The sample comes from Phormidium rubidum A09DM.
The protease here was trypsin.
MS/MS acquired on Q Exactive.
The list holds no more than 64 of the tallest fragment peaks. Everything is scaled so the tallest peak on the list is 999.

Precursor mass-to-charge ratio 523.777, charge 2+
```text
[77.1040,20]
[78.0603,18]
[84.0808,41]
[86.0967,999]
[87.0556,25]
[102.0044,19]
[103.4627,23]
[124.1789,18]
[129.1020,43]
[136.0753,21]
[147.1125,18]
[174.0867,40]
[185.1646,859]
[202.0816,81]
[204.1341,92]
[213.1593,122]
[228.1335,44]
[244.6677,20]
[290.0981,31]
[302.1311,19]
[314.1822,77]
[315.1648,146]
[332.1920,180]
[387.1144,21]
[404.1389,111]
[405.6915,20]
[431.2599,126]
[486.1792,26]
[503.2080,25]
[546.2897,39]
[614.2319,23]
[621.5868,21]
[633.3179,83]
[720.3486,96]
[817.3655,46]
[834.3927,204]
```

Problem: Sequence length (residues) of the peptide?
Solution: 10 residues long.

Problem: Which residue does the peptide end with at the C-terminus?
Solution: Lysine, i.e. K.

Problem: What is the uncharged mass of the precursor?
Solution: It comes to 1045.539 Da, via (m/z − 1.00728) × 2.

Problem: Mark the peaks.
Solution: immonium K-NH3 (84.0808), immonium L/I (86.0967), immonium N (87.0556), y1-H2O (129.1020), y1 (147.1125), internal-NS-CO (174.0867), a2 (185.1646), internal-NS (202.0816), y2 (204.1341), b2 (213.1593), internal-IN (228.1335), internal-SSD (290.0981), internal-SDV (302.1311), y3-H2O (314.1822), y3-NH3 (315.1648), y3 (332.1920), internal-NSSD (404.1389), y4 (431.2599), y5 (546.2897), y6 (633.3179), y7 (720.3486), y8-NH3 (817.3655), y8 (834.3927)

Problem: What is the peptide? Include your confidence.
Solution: VINSSDVQGK [confident]

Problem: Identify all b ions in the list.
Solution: b2.

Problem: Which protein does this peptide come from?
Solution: Allophycocyanin (apcB, A0A078K4M9), residues 8 to 17; it is shared, with other genes numbering 2.

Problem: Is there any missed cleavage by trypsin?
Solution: None present.